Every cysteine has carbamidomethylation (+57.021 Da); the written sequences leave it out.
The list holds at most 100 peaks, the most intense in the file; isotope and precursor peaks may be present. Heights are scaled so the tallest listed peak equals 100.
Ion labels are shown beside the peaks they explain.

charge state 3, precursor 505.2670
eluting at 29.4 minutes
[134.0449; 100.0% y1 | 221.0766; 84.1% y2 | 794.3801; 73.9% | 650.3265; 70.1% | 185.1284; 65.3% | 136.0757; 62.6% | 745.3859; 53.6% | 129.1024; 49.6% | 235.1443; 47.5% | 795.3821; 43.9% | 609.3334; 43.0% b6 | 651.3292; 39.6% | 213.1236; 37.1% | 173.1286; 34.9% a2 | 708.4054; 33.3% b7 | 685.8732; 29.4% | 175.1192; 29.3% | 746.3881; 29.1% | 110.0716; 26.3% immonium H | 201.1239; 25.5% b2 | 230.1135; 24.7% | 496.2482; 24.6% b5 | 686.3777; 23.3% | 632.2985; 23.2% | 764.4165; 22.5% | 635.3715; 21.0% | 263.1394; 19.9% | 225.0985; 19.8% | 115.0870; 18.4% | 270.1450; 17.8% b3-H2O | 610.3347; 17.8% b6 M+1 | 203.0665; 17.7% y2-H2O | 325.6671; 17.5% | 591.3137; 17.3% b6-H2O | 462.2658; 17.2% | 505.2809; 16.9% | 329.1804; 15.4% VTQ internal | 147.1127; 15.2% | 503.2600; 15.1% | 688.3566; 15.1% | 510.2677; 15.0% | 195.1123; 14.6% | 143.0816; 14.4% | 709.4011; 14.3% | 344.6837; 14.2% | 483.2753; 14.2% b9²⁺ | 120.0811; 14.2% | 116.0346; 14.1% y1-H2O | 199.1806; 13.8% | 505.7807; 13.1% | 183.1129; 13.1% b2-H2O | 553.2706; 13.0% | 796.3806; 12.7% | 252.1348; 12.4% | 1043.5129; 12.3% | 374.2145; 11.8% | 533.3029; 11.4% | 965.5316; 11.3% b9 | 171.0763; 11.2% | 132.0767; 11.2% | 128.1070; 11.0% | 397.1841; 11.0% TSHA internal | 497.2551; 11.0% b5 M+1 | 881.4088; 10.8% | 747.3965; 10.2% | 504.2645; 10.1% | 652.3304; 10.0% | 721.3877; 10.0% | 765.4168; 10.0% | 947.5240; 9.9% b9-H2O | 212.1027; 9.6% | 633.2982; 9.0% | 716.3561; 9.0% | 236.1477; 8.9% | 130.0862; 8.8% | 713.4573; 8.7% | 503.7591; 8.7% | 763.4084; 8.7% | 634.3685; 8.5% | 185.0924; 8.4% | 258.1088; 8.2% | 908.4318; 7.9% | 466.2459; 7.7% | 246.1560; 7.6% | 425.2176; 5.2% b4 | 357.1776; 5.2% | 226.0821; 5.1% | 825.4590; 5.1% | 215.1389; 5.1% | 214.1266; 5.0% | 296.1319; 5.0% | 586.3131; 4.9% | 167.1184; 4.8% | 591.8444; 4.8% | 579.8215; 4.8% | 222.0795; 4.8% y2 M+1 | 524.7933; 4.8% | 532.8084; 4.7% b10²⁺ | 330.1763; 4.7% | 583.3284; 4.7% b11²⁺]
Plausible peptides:
1. VTSHAIVKEVTQSD	very high
Modifications: none; Formula: C64H108N18O24; Calculated mass: 1512.7784 Da; Intensity explained: 29%; Protein match: Neurofilament medium polypeptide (NEFM, P07197); Residues: 903-916; Observed mass: 1512.779 Da; Residues the ladder does not order: V1-T2, S3-H4, K8-E9

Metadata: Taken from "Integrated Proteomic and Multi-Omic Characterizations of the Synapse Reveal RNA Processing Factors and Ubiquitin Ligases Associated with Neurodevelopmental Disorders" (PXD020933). Species listed for the study: Homo sapiens and Mus musculus. Sample conditions: strain: hiPSC-derived induced neurons; material: induced neurons; time: 3 weeks; extract: postsynaptic density fraction. Digestion of the proteins employed trypsin. How were the spectra acquired? On Q Exactive, using HCD.